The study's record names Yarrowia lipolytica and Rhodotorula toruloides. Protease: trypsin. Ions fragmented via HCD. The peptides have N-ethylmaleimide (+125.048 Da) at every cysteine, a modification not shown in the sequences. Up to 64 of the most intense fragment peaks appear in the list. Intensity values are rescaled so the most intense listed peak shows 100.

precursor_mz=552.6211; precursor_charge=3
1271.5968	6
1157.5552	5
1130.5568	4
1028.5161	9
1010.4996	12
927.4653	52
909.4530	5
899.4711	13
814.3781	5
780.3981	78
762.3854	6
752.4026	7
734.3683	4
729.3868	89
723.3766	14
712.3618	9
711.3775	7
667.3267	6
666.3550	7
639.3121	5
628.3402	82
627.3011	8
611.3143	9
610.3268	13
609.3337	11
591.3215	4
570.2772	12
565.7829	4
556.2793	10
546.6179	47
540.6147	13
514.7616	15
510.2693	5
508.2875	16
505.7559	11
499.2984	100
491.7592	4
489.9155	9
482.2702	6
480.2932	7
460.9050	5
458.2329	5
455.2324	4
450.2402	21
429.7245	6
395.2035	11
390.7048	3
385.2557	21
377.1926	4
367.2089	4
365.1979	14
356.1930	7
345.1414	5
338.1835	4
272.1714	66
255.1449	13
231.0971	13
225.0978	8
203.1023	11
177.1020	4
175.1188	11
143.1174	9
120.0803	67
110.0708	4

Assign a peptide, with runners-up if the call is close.
GLSHITGGGFTENIPR, secure

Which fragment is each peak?
mz,ion
110.07,immonium H
120.08,immonium F
143.12,a_2
175.12,y_1
203.10,int. TE-CO
225.10,int. SH
231.10,int. TE
255.14,y_2-NH3
272.17,y_2
338.18,int. LSH
345.14,int. TEN
356.19,y_6-H2O++
365.20,y_6++
367.21,a_4
377.19,b_4-H2O
385.26,y_3
390.70,b_9++
395.20,b_4
429.72,y_7-H2O++
455.23,b_10-H2O++
458.23,y_8-H2O++
480.29,a_5
482.27,y_4-NH3
499.30,y_4
505.76,b_11-H2O++
508.29,b_5
514.76,b_11++
546.62,parent-H2O+++
565.78,y_11-H2O++
570.28,b_12-H2O++
591.32,b_6-H2O
609.33,b_6
610.33,y_5-H2O
611.31,y_5-NH3
627.30,b_13-H2O++
628.34,y_5
666.36,b_7
711.38,y_6-H2O
712.36,y_6-NH3
723.38,b_8
729.39,y_6
734.37,y_14-H2O++
752.40,a_9
762.39,b_9-H2O
780.40,b_9
899.47,a_10
909.45,b_10-H2O
927.47,b_10
1010.50,b_11-H2O
1028.52,b_11
1130.56,y_11-H2O
1157.56,b_12
1271.60,b_13

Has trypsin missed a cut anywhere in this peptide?
None were missed.

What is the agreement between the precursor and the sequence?
The calculated m/z equals 552.6215; accordingly, the error equals -0.8 ppm.

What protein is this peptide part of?
RHTO0S08e04764g1_1 (RHTO0S_08e04764g, A0A061B764, Rhodotorula toruloides), residues 686 to 701; number of other genes with the same peptide: 2.